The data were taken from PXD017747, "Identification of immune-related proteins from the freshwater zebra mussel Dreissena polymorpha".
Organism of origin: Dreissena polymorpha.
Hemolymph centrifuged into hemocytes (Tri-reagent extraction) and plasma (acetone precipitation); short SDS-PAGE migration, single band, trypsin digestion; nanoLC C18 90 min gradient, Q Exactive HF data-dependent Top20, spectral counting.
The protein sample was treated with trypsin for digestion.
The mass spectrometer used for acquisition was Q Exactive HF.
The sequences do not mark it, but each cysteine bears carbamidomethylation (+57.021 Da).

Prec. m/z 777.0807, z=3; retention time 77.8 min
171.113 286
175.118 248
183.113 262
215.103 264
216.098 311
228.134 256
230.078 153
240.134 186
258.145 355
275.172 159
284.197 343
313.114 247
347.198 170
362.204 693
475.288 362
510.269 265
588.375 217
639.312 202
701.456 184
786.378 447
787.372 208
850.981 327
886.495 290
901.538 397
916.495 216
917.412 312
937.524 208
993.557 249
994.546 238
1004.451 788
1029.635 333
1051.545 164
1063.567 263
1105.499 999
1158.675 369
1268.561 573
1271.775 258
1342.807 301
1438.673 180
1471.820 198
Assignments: [(228.13, "b3"), (258.15, "y2-NH3"), (275.17, "y2"), (362.20, "y3"), (475.29, "y4"), (588.38, "y5"), (701.46, "y6"), (850.98, "y15²⁺"), (886.50, "y16²⁺"), (901.54, "y8"), (1029.64, "y9"), (1051.55, "y19²⁺"), (1158.68, "y10"), (1271.78, "y11"), (1342.81, "y12"), (1471.82, "y13")]
Possible sequences:
1. GAVDNTATQEALEKAELLLSQK [99%]
Elemental formula: C99H169N27O37; Calculated monoisotopic mass: 2328.2173 Da; Bonds covered: 14 of 21; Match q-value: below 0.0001; Species: Dreissena polymorpha; Observed mass: 2328.220 Da